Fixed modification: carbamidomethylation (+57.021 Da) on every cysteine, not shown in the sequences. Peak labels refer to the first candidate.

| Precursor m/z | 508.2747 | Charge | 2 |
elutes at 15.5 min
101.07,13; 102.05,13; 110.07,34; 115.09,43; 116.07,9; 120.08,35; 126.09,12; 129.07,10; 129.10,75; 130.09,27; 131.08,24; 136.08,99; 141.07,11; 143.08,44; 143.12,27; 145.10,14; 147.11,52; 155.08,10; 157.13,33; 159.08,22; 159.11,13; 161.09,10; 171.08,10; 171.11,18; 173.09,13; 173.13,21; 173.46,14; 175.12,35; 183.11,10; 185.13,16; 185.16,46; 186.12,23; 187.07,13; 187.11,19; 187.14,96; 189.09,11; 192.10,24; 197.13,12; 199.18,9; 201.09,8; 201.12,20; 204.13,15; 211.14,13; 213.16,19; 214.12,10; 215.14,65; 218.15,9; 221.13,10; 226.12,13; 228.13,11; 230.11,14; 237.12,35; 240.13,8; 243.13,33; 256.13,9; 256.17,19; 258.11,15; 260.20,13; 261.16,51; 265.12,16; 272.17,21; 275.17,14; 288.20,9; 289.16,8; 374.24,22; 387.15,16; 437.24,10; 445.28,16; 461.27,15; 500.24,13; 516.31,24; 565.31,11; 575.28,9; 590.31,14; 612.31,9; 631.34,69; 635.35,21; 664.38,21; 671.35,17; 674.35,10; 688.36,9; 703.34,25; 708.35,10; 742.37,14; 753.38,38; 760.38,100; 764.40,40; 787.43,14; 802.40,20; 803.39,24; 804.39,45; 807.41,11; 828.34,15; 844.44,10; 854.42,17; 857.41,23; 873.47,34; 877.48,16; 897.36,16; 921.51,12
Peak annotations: y7 at 760.38; y1-H2O at 129.10; y6 at 631.34; y1 at 147.11; y2 at 261.16; b2 at 143.08; a2 at 115.09; y8 at 873.47; y1-NH3 at 130.09; y5 at 516.31; y3 at 374.24; b3 at 256.17; int(EDAA) at 387.15; y4 at 445.28; int(DAA) at 258.11; y7-H2O at 742.37; b5 at 500.24; imm(E) at 102.05; y8(2+) at 437.24
Suggested sequence: AAIEDAAINK
Probability: 99%
Theoretical neutral mass: 1014.5346 Da | Precursor error: +0.3 ppm | Matched intensity: 29% | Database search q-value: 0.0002 | Neutral mass: 1014.535 Da

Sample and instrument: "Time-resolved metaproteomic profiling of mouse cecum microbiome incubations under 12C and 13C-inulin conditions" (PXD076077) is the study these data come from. The digestion used trypsin. MS instrument: Orbitrap Fusion | fragmentation: HCD.